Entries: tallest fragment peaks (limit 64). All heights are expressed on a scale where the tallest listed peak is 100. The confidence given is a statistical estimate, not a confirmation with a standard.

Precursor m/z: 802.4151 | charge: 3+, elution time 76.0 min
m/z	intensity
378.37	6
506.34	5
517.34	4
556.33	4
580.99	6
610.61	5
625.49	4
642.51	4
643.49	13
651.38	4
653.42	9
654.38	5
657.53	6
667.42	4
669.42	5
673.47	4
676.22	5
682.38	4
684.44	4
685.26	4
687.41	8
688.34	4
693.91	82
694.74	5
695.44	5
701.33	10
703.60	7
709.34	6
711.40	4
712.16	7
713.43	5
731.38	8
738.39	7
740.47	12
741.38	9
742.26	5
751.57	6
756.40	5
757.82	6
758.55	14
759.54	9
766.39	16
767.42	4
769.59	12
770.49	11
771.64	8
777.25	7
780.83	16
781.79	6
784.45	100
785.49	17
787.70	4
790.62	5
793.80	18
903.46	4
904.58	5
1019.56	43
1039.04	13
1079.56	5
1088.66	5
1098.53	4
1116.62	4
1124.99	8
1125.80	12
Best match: [TMT6plex]-VSTNGSEDPEVAASGENK[TMT6plex]R 90%
PTMs: a TMT 6/10/11-plex tag on the N-terminus and a TMT 6/10/11-plex tag on K18
Elemental formula: C93[13C]8H167N27[15N]2O38
Monoisotopic mass: 2404.2236 Da
Mass error: -0.0 ppm
Cleavages seen: 6 of 18
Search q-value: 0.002
From protein: E3 ubiquitin-protein ligase Itchy (Itch, Q8C863)
Protein's organism: Mus musculus
Residues whose order the peaks leave open: S2-T3, N4-E7, V11-R19
Ions assigned: y(9) 2+ 580.99, y(11) 2+ 693.91, y(12) 2+ 751.57, y(18) 2+ 1039.04, b(3) 517.34, b(7) 904.58, b(8) 1019.56, b(9) 1116.62, y(4)-NH3 or b(6)-NH3 758.55

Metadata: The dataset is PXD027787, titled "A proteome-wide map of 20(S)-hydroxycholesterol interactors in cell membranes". The material is from Mus musculus. The sample: strain: NIH3T3; material: cell lysate; extract: biotinylated 20(S)-hydroxycholesterol probe pulldown; method: TMT10plex labelling, real-time search. Digestion protease: trypsin. Dissociation method: CID. Fragments were measured at unit resolution, so match them within 0.5 m/z.